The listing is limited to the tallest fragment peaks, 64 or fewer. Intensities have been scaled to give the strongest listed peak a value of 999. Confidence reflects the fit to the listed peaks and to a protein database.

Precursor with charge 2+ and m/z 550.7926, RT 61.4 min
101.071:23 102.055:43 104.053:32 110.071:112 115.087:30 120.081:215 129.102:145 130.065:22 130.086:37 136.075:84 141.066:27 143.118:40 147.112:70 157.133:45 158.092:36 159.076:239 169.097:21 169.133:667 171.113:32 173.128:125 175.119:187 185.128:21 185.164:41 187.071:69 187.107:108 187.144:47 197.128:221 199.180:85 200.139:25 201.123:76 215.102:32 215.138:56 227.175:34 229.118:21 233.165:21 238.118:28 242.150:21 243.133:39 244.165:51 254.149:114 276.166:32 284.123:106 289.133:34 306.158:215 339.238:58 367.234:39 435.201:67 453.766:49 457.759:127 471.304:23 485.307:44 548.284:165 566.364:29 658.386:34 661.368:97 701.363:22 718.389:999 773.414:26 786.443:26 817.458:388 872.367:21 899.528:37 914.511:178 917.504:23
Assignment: DAPVGLLEMR [99%]
Elemental formula: C47H81N13O15S
Share of listed intensity explained: 70%
Backbone bonds with an ion: 8 of 9
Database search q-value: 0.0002
Source protein: FACT complex subunit Ssrp1 (Ssrp, Q05344)
Protein positions: 155-164
Protein's organism: Drosophila melanogaster
Cleavage: one end was not made by the enzyme
Annotated peaks: 175.119 y1 | 306.158 y2 | 435.201 y3 | 548.284 y4 | 661.368 y5 | 718.389 y6 | 817.458 y7 | 914.511 y8 | 457.759 y8++ | 187.071 b2 | 284.123 b3 | 158.092 y1-NH3 | 289.133 y2-NH3 | 701.363 y6-NH3 | 159.076 a2 | 143.118 internal GL-CO | 169.097 internal AP | 169.133 internal PV-CO | 171.113 internal GL | 197.128 internal PV | 199.180 internal LL-CO | 215.138 internal LE-CO | 227.175 internal LL | 243.133 internal LE | 254.149 internal PVG | 367.234 internal PVGL | 102.055 immonium E | 104.053 immonium M

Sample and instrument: Origin (species): Drosophila melanogaster. Proteolytic enzyme: trypsin. Setup: Q Exactive, HCD.